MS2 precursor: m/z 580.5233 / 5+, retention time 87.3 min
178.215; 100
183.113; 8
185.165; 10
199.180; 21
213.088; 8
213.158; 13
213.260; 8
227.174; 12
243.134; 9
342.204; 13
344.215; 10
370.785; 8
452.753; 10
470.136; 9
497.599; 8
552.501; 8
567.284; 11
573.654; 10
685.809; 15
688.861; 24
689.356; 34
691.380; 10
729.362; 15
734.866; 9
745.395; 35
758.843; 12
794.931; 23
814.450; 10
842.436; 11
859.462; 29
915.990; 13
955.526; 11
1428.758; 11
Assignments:
688.861: y13^2+
745.395: y14^2+
794.931: y15^2+
859.462: y16^2+
915.990: y17^2+
213.158: b2
342.204: b3
729.362: b6
842.436: b7
955.526: b8
185.165: a2
814.450: a7
Putative peptide: LVEVQC[Carbamidomethyl]LLLLEVLGGSHK[GG]HAVDGAVK
Probability correct: 60%
Other candidates: LVEVQC[Carbamidomethyl]LLLLEVLGGSHKHAVDGAVK[GG] (prob. 30%)
Taxon: Homo sapiens

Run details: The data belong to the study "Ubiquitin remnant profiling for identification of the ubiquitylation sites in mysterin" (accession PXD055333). The sample was taken from Homo sapiens. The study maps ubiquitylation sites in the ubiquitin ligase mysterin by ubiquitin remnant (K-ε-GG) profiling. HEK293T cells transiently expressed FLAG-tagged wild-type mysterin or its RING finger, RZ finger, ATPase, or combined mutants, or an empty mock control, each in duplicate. Experimental condition: strain: HEK293T; material: cells; genotype: mysterin RING finger mutant (H4014N) overexpression; extract: K-ε-GG ubiquitin remnant peptide enrichment. The digesting enzyme was trypsin. Measured on Orbitrap Fusion Lumos (HCD).